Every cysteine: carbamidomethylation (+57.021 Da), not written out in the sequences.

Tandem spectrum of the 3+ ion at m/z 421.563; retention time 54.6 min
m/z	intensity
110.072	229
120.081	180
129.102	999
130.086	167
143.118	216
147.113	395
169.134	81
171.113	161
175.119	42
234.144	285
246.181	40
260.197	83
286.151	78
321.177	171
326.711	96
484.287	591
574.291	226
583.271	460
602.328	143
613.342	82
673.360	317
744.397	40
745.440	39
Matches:
#1 AGVKQPVFDSSK	90%
Mods: none; Calculated monoisotopic mass: 1261.6667 Da; Share of listed intensity explained: 63%; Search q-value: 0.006; Protein: Sodium/alanine symporter (PP_0496, Q88QJ5); Location: 437-448
Ions assigned: 147.113 -> y1; 234.144 -> y2; 321.177 -> y3; 583.271 -> y5; 484.287 -> b5; 129.102 -> y1-H2O; 130.086 -> y1-NH3; 120.081 -> F immonium

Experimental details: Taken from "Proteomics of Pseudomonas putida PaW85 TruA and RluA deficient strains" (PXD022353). This sample is of Pseudomonas putida KT2440 origin. The sample: strain: PaW85 (KT2440 isogenic); material: whole cells; genotype: wild type; medium: M9 glucose + casamino acids; time: mid-log phase. Digestion enzyme: trypsin. MS/MS acquired on LTQ Orbitrap XL.